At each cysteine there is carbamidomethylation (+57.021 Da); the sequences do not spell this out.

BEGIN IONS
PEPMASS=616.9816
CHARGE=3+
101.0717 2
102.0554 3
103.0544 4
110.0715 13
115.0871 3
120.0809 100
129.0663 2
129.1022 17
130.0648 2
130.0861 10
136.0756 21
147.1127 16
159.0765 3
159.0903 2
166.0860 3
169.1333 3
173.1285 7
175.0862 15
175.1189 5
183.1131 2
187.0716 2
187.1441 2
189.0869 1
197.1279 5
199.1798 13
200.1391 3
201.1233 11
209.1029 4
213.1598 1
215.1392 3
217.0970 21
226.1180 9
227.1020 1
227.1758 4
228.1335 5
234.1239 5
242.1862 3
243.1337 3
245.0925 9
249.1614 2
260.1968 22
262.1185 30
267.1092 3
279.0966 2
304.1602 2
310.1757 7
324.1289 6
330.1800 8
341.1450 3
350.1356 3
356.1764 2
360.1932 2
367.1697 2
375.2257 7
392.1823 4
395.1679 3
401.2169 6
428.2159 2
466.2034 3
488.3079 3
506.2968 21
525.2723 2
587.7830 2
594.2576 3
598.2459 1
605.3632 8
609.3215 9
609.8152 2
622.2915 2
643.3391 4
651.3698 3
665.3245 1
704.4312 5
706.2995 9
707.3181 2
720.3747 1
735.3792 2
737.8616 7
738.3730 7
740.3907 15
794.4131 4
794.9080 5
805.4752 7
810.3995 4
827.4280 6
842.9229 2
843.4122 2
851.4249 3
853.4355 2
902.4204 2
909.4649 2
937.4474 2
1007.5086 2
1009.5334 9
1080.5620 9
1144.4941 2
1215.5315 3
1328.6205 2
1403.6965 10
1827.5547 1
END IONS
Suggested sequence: FNLAGEHAGVW[Oxidation]YLDLK (confidence 90%)
Modified residues: oxidation on W11; Formula: C87H125N21O24; Theoretical neutral mass: 1847.9206 Da; Error: +1.3 ppm; Bonds covered: 12 of 15; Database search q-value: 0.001; From protein: Hydroxysteroid dehydrogenase-like protein 2 (hsdl2, Q6P5L8); Residues: 332-347; Organism: Danio rerio; Order not shown by the fragments: L3-A4, G5-E6, G9-V10
Interpreted peaks: [(147.1127, "y(1)"), (260.1968, "y(2)"), (375.2257, "y(3)"), (488.3079, "y(4)"), (651.3698, "y(5)"), (853.4355, "y(6)"), (1009.5334, "y(8)"), (1080.5620, "y(9)"), (609.3215, "y(10)++"), (1403.6965, "y(12)"), (794.4131, "y(14)++"), (851.4249, "y(15)++"), (262.1185, "b(2)"), (737.8616, "b(13)++"), (129.1022, "y(1)-H2O"), (130.0861, "y(1)-NH3"), (242.1862, "y(2)-H2O"), (665.3245, "y(11)-NH3++"), (245.0925, "b(2)-NH3"), (234.1239, "a(2)"), (101.0717, "int(AG-CO)"), (129.0663, "int(AG)"), (159.0765, "int(GE-CO)"), (187.0716, "int(GE)"), (200.1391, "int(NL-CO)"), (209.1029, "int(HA)"), (228.1335, "int(NL)"), (267.1092, "int(EH)"), (324.1289, "int(GEH)"), (392.1823, "int(YLD)"), (395.1679, "int(AGEH)"), (594.2576, "int(W[Oxidation]YLD)"), (102.0554, "imm. E"), (110.0715, "imm. H"), (120.0809, "imm. F"), (136.0756, "imm. Y"), (159.0903, "imm. W"), (794.9080, "y(14)++ 13C")]

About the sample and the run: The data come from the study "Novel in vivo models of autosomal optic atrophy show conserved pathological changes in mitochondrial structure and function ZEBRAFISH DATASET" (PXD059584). Organism of origin: Danio rerio. The enzyme used for digestion was trypsin. Instrument: Q Exactive. Where isotope peaks gave a fragment's charge, it was converted to its singly charged m/z.